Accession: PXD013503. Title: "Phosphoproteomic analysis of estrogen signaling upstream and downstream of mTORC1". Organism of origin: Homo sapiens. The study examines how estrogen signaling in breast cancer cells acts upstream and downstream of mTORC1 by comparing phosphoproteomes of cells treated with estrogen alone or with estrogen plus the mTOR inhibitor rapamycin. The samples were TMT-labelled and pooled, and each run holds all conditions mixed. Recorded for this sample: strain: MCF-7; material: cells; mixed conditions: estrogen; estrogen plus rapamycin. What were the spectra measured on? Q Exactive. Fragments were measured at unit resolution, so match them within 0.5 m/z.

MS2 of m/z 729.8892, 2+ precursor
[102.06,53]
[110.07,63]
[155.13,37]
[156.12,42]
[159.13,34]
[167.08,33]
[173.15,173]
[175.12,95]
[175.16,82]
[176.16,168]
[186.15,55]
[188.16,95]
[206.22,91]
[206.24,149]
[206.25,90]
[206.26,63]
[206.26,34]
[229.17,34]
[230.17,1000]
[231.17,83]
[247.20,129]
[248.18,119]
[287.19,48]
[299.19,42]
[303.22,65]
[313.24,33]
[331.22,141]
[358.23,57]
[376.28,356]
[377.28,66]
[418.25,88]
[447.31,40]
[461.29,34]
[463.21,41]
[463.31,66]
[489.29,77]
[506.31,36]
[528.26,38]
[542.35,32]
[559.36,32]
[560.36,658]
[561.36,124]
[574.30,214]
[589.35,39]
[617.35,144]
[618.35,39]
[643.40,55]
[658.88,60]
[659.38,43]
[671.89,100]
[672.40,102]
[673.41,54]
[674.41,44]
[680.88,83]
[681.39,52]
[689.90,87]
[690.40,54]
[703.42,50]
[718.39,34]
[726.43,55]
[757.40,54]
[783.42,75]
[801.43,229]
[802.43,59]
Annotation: 376.28 y1+, 463.31 y2+, 560.36 y3+, 331.22 b1+, 418.25 b2+, 489.29 b3+, 617.35 b4+, 718.39 b5+, 358.23 y1-H2O+, 542.35 y3-H2O+, 643.40 y4-H3PO4+, 801.43 b6-H3PO4+, 303.22 a1+, 461.29 a3+, 589.35 a4+, 690.40 a5+, 680.88 precursor-H3PO4++, 377.28 y1+ isotope, 561.36 y3+ isotope, 618.35 b4+ isotope, 802.43 b6-H3PO4+ isotope
Putative peptide: (+229.16)-TSAQTT(+79.97)PSK(+229.16)
Estimated confidence: highly likely
Could also be: (+229.16)-FLAPLQAAY(+79.97)R, less likely
Chemical formula: C53[13C]8H106N13[15N]2O23P
Mass error: +7.2 ppm